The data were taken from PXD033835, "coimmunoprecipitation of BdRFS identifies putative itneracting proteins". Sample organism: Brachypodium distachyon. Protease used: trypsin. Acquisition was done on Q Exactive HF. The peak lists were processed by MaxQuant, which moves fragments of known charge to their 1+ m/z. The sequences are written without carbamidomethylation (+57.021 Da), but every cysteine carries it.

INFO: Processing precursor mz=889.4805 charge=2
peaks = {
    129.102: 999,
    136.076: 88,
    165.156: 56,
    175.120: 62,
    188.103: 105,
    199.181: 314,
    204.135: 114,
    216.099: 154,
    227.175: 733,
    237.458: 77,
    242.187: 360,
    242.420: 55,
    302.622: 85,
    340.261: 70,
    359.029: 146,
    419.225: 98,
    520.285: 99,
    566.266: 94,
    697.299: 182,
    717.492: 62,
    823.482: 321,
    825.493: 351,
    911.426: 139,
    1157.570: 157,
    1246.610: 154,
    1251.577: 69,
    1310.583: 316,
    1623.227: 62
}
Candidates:
1) ILLKGDNITLMM(ox)NTGK, probability 0.80
2) ILLKGDNITLM(ox)MNTGK, probability 0.15
Same sequence; the site is what is uncertain.
Fragment assignments under the best match: 129.10: y1-H2O+; 199.18: a2+; 204.14: y2+; 227.18: b2+; 340.26: b3+; 419.23: y4+; 566.27: y5+; 697.30: y6+; 911.43: y8+; 1246.61: y12-CH4SO+